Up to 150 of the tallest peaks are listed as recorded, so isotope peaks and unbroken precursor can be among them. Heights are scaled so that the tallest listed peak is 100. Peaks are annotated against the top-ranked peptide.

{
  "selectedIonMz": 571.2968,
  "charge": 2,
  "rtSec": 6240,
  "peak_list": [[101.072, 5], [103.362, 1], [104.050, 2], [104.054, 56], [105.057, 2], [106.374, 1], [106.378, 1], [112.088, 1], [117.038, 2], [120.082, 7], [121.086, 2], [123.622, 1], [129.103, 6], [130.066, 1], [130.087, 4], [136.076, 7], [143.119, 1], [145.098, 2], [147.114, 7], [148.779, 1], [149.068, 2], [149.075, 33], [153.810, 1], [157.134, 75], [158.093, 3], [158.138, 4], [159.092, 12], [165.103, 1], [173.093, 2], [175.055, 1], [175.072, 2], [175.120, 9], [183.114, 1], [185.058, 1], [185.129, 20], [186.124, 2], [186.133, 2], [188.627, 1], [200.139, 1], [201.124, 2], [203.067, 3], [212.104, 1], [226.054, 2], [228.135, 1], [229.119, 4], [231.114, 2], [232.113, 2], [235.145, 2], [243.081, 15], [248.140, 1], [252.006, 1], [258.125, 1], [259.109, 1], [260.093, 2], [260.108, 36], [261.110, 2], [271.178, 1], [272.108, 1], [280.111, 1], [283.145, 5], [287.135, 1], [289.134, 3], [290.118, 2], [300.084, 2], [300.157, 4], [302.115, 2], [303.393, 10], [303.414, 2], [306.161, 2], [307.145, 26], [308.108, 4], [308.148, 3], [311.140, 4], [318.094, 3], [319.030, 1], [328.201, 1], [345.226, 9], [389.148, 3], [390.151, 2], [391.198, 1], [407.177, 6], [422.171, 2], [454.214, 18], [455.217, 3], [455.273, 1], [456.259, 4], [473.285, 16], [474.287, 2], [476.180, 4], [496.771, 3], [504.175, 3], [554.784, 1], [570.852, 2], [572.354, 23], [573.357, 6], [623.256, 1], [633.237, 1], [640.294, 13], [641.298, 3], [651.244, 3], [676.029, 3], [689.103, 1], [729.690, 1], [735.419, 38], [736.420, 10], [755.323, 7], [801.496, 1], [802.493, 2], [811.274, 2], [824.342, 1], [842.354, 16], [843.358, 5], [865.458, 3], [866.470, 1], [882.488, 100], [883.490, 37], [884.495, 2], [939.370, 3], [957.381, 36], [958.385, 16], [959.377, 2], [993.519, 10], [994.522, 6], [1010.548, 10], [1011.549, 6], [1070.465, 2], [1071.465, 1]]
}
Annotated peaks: 175.120 is y1, 345.226 is y3, 473.285 is y4, 735.419 is y6, 882.488 is y7, 1010.548 is y8, 260.108 is b2, 407.177 is b3, 158.093 is y1-NH3, 271.178 is y2-NH3, 328.201 is y3-NH3, 455.273 is y4-H2O, 456.259 is y4-NH3, 865.458 is y7-NH3, 993.519 is y8-NH3, 243.081 is b2-NH3, 232.113 is a2, 200.139 is internal-VQ-CO, 228.135 is internal-VQ, 283.145 is internal-FY-CO, 311.140 is internal-FY, 391.198 is internal-YVQ, 101.072 is imm Q, 104.054 is imm M, 112.088 is imm R-NH3, 120.082 is imm F, 136.076 is imm Y, 105.057 is imm M 13C, 121.086 is imm F 13C, 261.110 is b2 13C, 474.287 is y4 13C, 736.420 is y6 13C, 883.490 is y7 13C, 884.495 is y7 13C2, 994.522 is y8-NH3 13C, 1011.549 is y8 13C
Ranking:
* MQFYVQGLR (99%)
Chemical formula: C52H80N14O13S | Error: +3.5 ppm | Bonds covered: 6 of 8 | Protein match: Mitochondrial import inner membrane translocase subunit Tim21 (Dmel\CG7382, Q9VMR0) | Protein positions: 161-169 | Protein's organism: Drosophila melanogaster | Neutral mass: 1140.579 Da | Residues the ladder does not order: Y4-V5, G7-L8
Likely also present: ALDSDWFC(cam)K [z=2] - 147.114 is y1, 185.129 is b2, 300.157 is b3, 307.145 is y2, 454.214 is y3, 640.294 is y4, 755.323 is y5, 842.354 is y6, 957.381 is y7, 1070.465 is y8

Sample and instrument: The sample was sourced from Drosophila melanogaster. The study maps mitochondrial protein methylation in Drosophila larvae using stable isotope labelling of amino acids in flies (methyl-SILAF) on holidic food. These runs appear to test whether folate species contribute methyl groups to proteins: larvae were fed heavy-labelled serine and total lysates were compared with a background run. Digest: trypsin. Which fragmentation method? HCD.